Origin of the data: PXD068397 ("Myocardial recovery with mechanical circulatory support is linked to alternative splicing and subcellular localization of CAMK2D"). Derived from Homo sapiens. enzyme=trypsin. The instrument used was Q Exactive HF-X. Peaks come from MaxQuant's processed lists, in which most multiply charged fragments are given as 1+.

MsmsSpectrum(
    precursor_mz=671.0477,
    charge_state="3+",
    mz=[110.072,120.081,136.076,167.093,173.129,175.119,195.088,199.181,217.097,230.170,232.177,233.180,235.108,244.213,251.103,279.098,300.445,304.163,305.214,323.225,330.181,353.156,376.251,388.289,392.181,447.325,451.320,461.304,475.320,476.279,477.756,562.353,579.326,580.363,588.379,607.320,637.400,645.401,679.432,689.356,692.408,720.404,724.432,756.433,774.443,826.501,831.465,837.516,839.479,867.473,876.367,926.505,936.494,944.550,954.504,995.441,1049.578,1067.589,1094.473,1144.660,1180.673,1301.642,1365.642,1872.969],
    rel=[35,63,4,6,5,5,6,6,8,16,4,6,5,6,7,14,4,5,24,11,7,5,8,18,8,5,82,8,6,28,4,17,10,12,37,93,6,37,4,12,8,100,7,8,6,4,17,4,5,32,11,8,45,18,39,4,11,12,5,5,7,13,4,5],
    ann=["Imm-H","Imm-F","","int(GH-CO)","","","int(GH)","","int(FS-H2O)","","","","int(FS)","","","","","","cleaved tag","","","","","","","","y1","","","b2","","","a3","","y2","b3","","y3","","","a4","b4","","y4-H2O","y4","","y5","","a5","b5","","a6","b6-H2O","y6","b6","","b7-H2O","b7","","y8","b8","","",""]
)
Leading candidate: (+304.21)-GNMLFSLIGEGHK(+304.21) (very high, 99%)
Modifications: a TMTpro tag on the N-terminus and a TMTpro tag on K13
Intensity explained: 74%
Cleavages seen: 11 of 12
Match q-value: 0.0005
Order not shown by the fragments: G1-N2